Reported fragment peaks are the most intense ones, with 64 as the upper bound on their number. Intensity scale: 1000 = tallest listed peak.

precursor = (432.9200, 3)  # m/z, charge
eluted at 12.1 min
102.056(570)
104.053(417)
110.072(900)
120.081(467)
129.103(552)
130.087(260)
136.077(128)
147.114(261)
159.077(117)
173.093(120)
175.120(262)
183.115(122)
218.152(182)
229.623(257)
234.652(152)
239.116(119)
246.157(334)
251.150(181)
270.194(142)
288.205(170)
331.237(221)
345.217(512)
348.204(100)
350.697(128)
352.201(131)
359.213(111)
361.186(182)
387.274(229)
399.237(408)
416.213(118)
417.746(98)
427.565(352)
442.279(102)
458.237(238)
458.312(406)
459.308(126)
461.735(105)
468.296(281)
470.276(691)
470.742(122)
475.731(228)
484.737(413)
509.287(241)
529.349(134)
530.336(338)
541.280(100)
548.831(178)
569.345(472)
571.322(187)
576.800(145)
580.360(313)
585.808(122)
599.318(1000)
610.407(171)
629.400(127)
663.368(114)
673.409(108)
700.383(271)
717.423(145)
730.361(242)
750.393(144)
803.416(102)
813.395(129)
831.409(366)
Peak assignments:
  175.120 y1
  288.205 y2
  387.274 y3
  458.312 y4
  529.349 y5
  673.409 y7
  548.831 y11++
  470.276 b4
  509.287 b5-H2O
  663.368 b7-H2O
  750.393 b8-H2O
  102.056 a1
  173.093 a2
  442.279 a4
Candidate: EALRGPGSAAVIR (confidence 99%)
PTMs: none
Precursor error: +5.5 ppm
Matched intensity: 21%
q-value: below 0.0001
From protein: Cobalt-precorrin-3B C(17)-methyltransferase (DEACI_2577, A0A8S0XC25)
Protein's organism: Acididesulfobacillus acetoxydans
Neutral mass: 1295.738 Da
Looks chimeric with: RLEAEMTHLAK (3+), giving y1 147.114, y2 218.152, b2 270.194, y3 331.237, b3 399.237, y4 468.296, y5 569.345, b5 599.318, y6 700.383, b6 730.361, b7 831.409

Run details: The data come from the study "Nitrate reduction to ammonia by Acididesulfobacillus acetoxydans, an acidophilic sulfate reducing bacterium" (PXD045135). The biological source of the sample is Acididesulfobacillus acetoxydans. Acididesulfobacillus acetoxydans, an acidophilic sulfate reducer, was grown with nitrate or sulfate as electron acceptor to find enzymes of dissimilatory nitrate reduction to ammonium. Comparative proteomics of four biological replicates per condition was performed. Recorded for this sample: strain: DSM 29876; material: cells; medium: anoxic basal medium with glycerol and yeast extract; time: mid-exponential phase; treatment: nitrate as electron acceptor (20 mM nitrate). Enzyme: trypsin. Peptides were fragmented with HCD and the spectra were recorded on Orbitrap Exploris 480.